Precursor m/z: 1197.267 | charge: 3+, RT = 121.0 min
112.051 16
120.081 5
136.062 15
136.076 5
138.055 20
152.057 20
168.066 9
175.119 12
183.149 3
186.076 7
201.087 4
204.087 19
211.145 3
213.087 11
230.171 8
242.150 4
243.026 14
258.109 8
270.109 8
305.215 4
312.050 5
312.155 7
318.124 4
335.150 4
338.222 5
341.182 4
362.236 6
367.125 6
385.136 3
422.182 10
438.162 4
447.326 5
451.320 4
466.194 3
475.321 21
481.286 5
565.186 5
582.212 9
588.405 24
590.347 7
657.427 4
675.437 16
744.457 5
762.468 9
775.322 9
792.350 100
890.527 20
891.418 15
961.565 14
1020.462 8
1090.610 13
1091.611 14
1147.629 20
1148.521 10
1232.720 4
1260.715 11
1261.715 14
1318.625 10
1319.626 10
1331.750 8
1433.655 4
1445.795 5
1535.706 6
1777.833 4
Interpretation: [+304.2071]-GILSSQAEGLANGPDVLETDGLQEVPLC[+57.0215]SC[+57.0215]R (very strong, 99%)
Modified residues: a TMTpro tag on the N-terminus, carbamidomethylation on C28 and carbamidomethylation on C30
Chemical formula: C144[13C]7H250N40[15N]2O54S2
Intensity explained: 71%
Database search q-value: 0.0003
Protein: Histone-lysine N-methyltransferase EHMT1 (EHMT1, Q9H9B1)
Species: Homo sapiens
What each peak is: 175.119 is y1; 335.150 is y2; 422.182 is y3; 582.212 is y4; 792.350 is y6; 891.418 is y7; 1020.462 is y8; 1148.521 is y9; 1318.625 is y11; 1433.655 is y12; 362.236 is b1; 475.321 is b2; 588.405 is b3; 675.437 is b4; 762.468 is b5; 890.527 is b6; 961.565 is b7; 1090.610 is b8; 1147.629 is b9; 1260.715 is b10; 1331.750 is b11; 1445.795 is b12; 318.124 is y2-NH3; 565.186 is y4-NH3; 775.322 is y6-NH3; 657.427 is b4-H2O; 744.457 is b5-H2O; 447.326 is a2; 1232.720 is a10; 183.149 is int PL-CO; 201.087 is int AE; 211.145 is int PL; 213.087 is int PD; 242.150 is int LQ; 258.109 is int QE; 270.109 is int GPD; 312.155 is int PDV; 305.215 is cleaved tag; 1091.611 is b8 M+1; 1261.715 is b10 M+1; 1319.626 is y11 M+1

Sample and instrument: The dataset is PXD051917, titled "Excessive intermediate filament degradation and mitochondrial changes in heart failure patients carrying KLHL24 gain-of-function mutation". The sample was prepared from Homo sapiens. Digestion enzyme: trypsin. Fragmentation was carried out by HCD, with Orbitrap Exploris 480 as the instrument.